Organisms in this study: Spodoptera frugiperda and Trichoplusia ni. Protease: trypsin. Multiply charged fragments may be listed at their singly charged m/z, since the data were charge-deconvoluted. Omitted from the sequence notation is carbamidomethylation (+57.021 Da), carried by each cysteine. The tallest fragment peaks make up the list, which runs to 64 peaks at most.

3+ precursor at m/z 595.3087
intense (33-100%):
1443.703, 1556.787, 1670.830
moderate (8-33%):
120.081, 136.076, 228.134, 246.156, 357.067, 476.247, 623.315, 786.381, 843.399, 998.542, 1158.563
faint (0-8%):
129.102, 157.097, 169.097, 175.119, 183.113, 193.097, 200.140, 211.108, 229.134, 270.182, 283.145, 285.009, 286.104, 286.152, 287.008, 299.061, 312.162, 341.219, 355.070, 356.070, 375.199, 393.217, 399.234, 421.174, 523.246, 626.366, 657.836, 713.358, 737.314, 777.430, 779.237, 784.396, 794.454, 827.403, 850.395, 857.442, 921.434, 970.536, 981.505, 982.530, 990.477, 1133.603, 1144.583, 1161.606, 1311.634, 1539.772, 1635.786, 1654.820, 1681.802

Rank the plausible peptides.
LNIERPAFGYFTEAR (firm, 99%)

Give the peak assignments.
y13 1556.787; y14 1670.830; y12 1443.703; y5 623.315; y4 476.247; y10 1158.563; y7 843.399; b2 228.134; immonium Y 136.076; immonium F 120.081; y2 246.156; b9 998.542; y6 786.381; b10 1161.606; y11(2+) 657.836; b2-NH3 211.108; a2 200.140; y3 375.199; y14-NH3(2+) 827.403; y8 990.477; b10-NH3 1144.583; y1 175.119; b7 794.454; b7-NH3 777.430; b3 341.219; int. IER 399.234; y13-NH3 1539.772; int. PA 169.097; b5 626.366; y5(2+) 312.162; int. ER 286.152

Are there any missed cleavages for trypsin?
None present.

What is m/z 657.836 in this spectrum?
At m/z 657.836: y11(2+), corresponding to the last 11 residues (RPAFGYFTEAR), charge 2+.

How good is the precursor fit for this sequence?
Calculated m/z 595.3090 implies an error of -0.6 ppm.